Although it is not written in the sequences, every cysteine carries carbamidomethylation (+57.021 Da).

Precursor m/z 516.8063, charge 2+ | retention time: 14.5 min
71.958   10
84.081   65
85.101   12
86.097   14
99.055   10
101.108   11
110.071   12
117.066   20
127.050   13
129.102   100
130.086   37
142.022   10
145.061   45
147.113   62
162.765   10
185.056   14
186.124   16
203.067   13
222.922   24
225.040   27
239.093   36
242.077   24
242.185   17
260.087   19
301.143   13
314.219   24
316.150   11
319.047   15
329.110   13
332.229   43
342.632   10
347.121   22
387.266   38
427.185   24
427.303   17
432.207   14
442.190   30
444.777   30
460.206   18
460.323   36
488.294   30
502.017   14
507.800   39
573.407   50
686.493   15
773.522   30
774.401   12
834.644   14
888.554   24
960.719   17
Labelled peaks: 147.113 -> y1; 332.229 -> y3; 460.323 -> y4; 573.407 -> y5; 686.493 -> y6; 773.522 -> y7; 387.266 -> y7++; 888.554 -> y8; 444.777 -> y8++; 488.294 -> y9++; 145.061 -> b2; 260.087 -> b3; 347.121 -> b4; 460.206 -> b5; 129.102 -> y1-H2O; 130.086 -> y1-NH3; 314.219 -> y3-H2O; 127.050 -> b2-H2O; 242.077 -> b3-H2O; 329.110 -> b4-H2O; 442.190 -> b5-H2O; 117.066 -> a2; 432.207 -> a5; 507.800 -> precursor-H2O++; 185.056 -> SD-H2O internal; 186.124 -> KG internal; 203.067 -> SD internal; 242.185 -> IK internal; 316.150 -> DSL internal; 427.303 -> IKGK internal; 84.081 -> Imm-K-NH3; 86.097 -> Imm-L/I; 101.108 -> Imm-K
Interpretation: GSDSLIKGKK, near certain, 99%
Mods: none; Molecular formula: C44H81N13O15; Calculated mass: 1031.5975 Da; Error: +0.5 ppm; Bond coverage: 8 of 9; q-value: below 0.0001; Taxon: Homo sapiens; Neutral mass: 1031.598 Da

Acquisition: The study covers Homo sapiens and Mus musculus. Enzymatic digestion was performed using trypsin. For these measurements the instrument was Q Exactive.